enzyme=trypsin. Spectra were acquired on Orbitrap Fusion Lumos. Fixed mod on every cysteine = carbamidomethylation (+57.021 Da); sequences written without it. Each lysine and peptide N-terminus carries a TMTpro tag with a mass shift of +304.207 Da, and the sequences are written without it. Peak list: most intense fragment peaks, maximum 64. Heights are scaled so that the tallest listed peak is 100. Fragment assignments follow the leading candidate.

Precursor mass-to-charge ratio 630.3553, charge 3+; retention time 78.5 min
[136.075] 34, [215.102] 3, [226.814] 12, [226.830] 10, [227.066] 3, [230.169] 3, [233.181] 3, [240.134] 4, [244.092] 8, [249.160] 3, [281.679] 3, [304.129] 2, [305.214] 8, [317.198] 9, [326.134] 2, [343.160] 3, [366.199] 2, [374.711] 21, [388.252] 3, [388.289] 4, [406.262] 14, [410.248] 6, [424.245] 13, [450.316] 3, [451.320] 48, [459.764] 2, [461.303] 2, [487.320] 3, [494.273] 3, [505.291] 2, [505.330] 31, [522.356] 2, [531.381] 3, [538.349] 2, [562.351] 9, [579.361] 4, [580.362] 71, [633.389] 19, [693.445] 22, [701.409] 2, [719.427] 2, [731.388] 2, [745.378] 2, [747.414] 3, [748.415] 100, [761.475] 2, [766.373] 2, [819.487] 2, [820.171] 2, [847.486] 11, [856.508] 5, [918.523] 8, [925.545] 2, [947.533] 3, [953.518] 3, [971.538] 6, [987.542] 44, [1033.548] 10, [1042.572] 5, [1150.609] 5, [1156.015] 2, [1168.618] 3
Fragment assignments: y1+ at 451.320, y2+ at 580.362, y3+ at 693.445, y4+ at 856.508, y5+ at 971.538, y6+ at 1042.572, b1+ at 406.262, b2+ at 505.330, b3+ at 633.389, b4+ at 748.415, b5+ at 847.486, b6+ at 918.523, b7+ at 1033.548, y2-H2O+ at 562.351, y2-H2O++ at 281.679, y5-H2O+ at 953.518, b2-H2O+ at 487.320, b4-NH3+ at 731.388, a5+ at 819.487, int DV at 215.102, int QD at 244.092, int VQD at 343.160, imm Y at 136.075, tag ion at 305.214
Proposed peptides:
1. TVQDVAS[Formyl]YLEK: 0.90
Modified residues: formylation on S7 | Molecular formula: C72[13C]14H139N15[15N]4O27 | Theoretical neutral mass: 1888.0439 Da | Share of listed intensity explained: 68% | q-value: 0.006 | Species: Bdellovibrio bacteriovorus | Precursor neutral mass: 1888.044 Da | Order taken from the database: none